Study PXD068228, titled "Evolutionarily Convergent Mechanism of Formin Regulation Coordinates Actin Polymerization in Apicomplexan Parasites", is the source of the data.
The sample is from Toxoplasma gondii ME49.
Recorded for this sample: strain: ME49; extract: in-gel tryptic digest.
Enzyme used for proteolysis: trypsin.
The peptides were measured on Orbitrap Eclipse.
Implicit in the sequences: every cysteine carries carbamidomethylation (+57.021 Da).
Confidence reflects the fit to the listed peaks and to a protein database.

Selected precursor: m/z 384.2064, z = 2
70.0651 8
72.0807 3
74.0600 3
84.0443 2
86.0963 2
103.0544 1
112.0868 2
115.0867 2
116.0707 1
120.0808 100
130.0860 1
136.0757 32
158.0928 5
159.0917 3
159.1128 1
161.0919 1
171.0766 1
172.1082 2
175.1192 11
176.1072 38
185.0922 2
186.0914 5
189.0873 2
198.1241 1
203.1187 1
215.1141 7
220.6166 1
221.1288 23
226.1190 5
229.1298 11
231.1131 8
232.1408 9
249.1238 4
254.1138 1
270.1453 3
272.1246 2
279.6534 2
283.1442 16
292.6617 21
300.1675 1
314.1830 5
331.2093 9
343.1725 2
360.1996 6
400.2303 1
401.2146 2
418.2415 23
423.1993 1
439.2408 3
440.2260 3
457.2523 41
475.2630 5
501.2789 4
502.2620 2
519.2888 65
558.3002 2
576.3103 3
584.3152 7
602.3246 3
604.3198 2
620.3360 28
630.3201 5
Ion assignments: y1 +R at 175.1192; y2 +G at 232.1408; y3 +V at 331.2093; y4 +S at 418.2415; y5 +T at 519.2888; y6 +T at 620.3360; b2 +FT at 249.1238; y1-17 at 158.0928; y2-17 at 215.1141; y3-17 at 314.1830; y4-18 at 400.2303; y4-17 at 401.2146; y5-18 at 501.2789; y5-17 at 502.2620; y6-18 at 602.3246; b2-18 at 231.1131; a2 at 221.1288; TS-28 internal at 161.0919; TS-18 internal at 171.0766; TS internal at 189.0873; immonium V at 72.0807; immonium T at 74.0600; immonium R-17 at 112.0868; immonium F at 120.0808
First choice: FTTSVGR
Estimated confidence: 0.99
Mods: none; Elemental formula: C33H54N10O11; Measured neutral mass: 766.398 Da; Stretches of unproven order: none